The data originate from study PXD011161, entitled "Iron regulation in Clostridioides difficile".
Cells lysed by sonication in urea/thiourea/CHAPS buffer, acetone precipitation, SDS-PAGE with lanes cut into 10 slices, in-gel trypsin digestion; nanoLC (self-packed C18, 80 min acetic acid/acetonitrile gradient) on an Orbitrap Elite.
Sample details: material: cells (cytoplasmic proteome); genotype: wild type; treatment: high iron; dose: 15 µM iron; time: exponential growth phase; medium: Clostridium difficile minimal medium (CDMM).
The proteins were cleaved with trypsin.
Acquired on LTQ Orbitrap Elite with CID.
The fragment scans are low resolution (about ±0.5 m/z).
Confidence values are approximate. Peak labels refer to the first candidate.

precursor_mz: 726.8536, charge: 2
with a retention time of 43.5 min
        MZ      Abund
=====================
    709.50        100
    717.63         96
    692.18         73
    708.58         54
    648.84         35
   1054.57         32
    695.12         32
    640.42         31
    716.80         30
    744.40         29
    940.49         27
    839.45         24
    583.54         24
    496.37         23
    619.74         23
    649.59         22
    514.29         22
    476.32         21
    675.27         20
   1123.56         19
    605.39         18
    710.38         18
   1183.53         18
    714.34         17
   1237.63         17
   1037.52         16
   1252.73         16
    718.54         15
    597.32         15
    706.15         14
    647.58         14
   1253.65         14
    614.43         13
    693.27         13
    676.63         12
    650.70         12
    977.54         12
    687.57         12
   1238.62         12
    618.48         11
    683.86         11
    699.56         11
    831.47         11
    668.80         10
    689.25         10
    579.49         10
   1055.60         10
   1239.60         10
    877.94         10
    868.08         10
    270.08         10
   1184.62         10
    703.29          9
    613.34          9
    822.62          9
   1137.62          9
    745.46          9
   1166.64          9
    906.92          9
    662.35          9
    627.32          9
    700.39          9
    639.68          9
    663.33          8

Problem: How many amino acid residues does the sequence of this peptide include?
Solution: Residues: 13.

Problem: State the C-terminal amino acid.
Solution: K (lysine).

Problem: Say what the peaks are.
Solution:
  476.32 y4
  605.39 y5 +E
  692.18 y6 +S
  839.45 y7 +F
  940.49 y8 +T
  1054.57 y9 +N
  1183.53 y10 +E
  648.84 y11(2+) +I
  614.43 b6
  977.54 b9 +FSE
  1037.52 y9-17
  496.37 b5-17
  597.32 b6-17
  744.40 b7-17
  831.47 b8-17
  717.63 prec-18(2+)
  693.27 y6 13C
  745.46 b7-17 13C
  1055.60 y9 13C
  1184.62 y10 13C

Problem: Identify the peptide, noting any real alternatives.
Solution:
- GVIENTFSENTNK (confidence 99%)

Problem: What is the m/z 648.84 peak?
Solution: The ion observed at m/z 648.84 is y11(2+). It represents the last 11 residues (IENTFSENTNK), charge 2+.

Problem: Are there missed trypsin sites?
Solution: There are none.

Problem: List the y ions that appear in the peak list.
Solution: y4, y5, y6, y7, y8, y9, y10 and y11.

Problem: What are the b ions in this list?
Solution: b6 and b9.